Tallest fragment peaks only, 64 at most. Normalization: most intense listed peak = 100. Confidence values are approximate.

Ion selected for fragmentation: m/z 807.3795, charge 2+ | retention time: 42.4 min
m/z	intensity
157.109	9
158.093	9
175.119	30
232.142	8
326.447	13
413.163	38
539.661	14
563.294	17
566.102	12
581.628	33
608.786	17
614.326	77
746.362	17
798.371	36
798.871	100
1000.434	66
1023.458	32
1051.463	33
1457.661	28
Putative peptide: RGVVSDNC[+57.0215]YPFSGR
Confidence in the match: probable, 90%
Other possibilities: none
Modified residues: carbamidomethylation on C8; Theoretical neutral mass: 1612.7416 Da; Cleavages seen: 5 of 13; Protein's organism: Mus musculus; Measured neutral mass: 1612.744 Da
Assigned peaks: prec-NH3 2+ at 798.871; b6 at 614.326; y8 at 1000.434; prec-H2O 2+ at 798.371; b9 at 1051.463; y1 at 175.119; y13 at 1457.661; y5 at 563.294; y1-NH3 at 158.093; y1-H2O at 157.109; y2 at 232.142

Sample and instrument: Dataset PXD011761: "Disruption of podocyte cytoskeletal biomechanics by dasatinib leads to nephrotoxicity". The material is from Mus musculus. Sample conditions: strain: conditionally immortalized mouse podocyte line; material: differentiated podocytes (cultured cells); treatment: dasatinib; dose: 2 µM; time: 1 h treatment; extract: phosphotyrosine immunoprecipitation, in-gel trypsin digest. The protease here was trypsin. Run on Q Exactive.